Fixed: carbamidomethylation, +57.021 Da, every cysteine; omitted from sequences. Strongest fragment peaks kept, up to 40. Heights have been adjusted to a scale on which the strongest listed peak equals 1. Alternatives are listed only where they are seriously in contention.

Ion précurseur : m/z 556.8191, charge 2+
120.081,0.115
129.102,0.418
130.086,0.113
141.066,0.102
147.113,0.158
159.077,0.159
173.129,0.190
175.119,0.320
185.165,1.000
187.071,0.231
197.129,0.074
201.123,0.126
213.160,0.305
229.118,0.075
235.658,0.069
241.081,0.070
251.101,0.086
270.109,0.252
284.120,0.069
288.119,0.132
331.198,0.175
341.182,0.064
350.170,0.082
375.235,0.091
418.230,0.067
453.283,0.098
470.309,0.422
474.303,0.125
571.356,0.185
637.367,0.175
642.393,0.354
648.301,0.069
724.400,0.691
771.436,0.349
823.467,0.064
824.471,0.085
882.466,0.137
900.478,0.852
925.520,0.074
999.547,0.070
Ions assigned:
- y1+, 175.119
- a2+, 185.165
- internal-PV, 197.129
- internal-VE-CO, 201.123
- b2+, 213.160
- internal-VE, 229.118
- y4-NH3+, 453.283
- y4+, 470.309
- y5+, 571.356
- y6+, 642.393
- y7+, 771.436
- y8-H2O+, 882.466
- y8+, 900.478
- y9+, 999.547
Call: LVEEATPVVR
Confidence in the match: 0.99
Molecular formula: C49H85N13O16
Mass error: -0.1 ppm
Share of listed intensity explained: 53%
Bond coverage: 7 of 9
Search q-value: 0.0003
Neutral mass: 1111.624 Da
Residues whose order the peaks leave open: P7-V9

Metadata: The study covers Spodoptera frugiperda and Trichoplusia ni. Sample details: strain: Sf21; material: cells; extract: tryptic peptides, high pH reversed-phase prefractionated; method: MaxQuant Andromeda peak list, HCD FTMS. Digestion of the proteins employed trypsin. These are deconvoluted peaks, so an ion of higher charge, the precursor included, can appear at its 1+ m/z.